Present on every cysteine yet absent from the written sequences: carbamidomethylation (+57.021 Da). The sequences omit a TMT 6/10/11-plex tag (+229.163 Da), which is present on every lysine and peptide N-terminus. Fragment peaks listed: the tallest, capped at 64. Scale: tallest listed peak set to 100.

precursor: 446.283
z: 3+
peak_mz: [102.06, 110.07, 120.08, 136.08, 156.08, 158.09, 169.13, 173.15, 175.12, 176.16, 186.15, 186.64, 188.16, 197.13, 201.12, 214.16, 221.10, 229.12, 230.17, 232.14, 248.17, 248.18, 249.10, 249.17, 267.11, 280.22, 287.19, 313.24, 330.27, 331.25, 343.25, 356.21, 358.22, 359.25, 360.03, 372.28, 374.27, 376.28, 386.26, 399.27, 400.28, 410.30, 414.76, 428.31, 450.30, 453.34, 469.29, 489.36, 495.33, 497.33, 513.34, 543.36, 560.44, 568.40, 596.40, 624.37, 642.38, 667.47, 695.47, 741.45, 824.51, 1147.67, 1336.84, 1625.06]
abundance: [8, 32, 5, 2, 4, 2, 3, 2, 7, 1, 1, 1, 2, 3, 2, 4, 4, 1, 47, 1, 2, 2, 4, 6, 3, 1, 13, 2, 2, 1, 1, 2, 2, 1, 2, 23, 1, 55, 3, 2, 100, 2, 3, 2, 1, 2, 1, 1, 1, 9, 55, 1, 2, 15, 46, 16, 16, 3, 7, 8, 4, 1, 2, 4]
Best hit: GIPVVEHK (confident)
Monoisotopic mass: 1335.8280 Da; Explained intensity: 85%; Observed mass: 1335.827 Da; Stretches of unproven order: none
Peak labels:
E immonium	102.06
H immonium	110.07
internal PV-CO	169.13
internal PV	197.13
internal VE-CO	201.12
internal VE	229.12
cleaved tag	230.17
internal EH-H2O	249.10
internal EH	267.11
b1	287.19
y1-NH3	359.25
a2	372.28
y1	376.28
b2	400.28
y6²⁺	469.29
y2-H2O	495.33
b3	497.33
y2	513.34
a4	568.40
b4	596.40
y3-H2O	624.37
y3	642.38
a5	667.47
b5	695.47
y4	741.45
b6	824.51
precursor	1336.84

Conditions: Sample species: Homo sapiens. Recorded for this sample: strain: iPSC line with NKX2-1 GFP and SFTPC tdTomato reporters; material: iPSC-derived alveolar epithelial type 2 cells; genotype: doxycycline-inducible KRAS G12D in AAVS1; extract: whole proteome; tmt mix: doxycycline vs vehicle. Peptides were produced with trypsin as the protease. Measurements were performed with Q Exactive HF-X as the instrument. Processing: isotope clusters collapsed and converted to charge 1; other peaks left as measured.